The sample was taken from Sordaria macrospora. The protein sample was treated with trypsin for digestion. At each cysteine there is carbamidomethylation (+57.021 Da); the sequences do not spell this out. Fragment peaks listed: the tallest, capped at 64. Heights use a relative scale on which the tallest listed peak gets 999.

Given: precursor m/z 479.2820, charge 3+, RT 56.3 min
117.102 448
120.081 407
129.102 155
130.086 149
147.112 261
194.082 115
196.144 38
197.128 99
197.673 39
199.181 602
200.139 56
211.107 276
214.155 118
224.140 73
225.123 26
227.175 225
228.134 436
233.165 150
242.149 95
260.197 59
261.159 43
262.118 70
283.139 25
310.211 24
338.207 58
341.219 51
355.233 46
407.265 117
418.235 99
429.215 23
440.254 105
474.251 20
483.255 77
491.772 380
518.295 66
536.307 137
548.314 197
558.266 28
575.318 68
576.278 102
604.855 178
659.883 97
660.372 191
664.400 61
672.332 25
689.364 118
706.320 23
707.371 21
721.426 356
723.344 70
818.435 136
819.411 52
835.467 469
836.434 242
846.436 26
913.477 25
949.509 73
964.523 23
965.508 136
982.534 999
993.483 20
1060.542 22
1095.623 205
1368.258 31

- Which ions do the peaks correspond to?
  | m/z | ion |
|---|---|
| 147.11 | y1 |
| 260.20 | y2 |
| 407.27 | y3 |
| 536.31 | y4 |
| 664.40 | y5 |
| 721.43 | y6 |
| 835.47 | y7 |
| 418.24 | y7(2+) |
| 982.53 | y8 |
| 491.77 | y8(2+) |
| 1095.62 | y9 |
| 548.31 | y9(2+) |
| 604.86 | y10(2+) |
| 228.13 | b2 |
| 341.22 | b3 |
| 129.10 | y1-H2O |
| 130.09 | y1-NH3 |
| 518.30 | y4-H2O |
| 818.44 | y7-NH3 |
| 964.52 | y8-H2O |
| 965.51 | y8-NH3 |
| 483.26 | y8-NH3(2+) |
| 659.88 | y11-H2O(2+) |
| 660.37 | y11-NH3(2+) |
| 211.11 | b2-NH3 |
| 200.14 | a2 |
| 199.18 | internal LI-CO |
| 214.16 | internal QL-CO |
| 227.18 | internal LI |
| 233.17 | internal IF-CO |
| 242.15 | internal QL |
| 261.16 | internal IF |
| 262.12 | internal FN |
| 355.23 | internal QLI |
| 120.08 | imm F |

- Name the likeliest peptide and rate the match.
  VQLIFNGKEFLK
Confidence: 99%

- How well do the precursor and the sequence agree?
  Expected m/z 479.2818; deviation +0.5 ppm.

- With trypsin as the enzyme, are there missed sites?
  1 missed, following K8.

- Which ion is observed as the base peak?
  The ion y8 accounts for m/z 982.534: the last 8 residues (FNGKEFLK), charge 1+.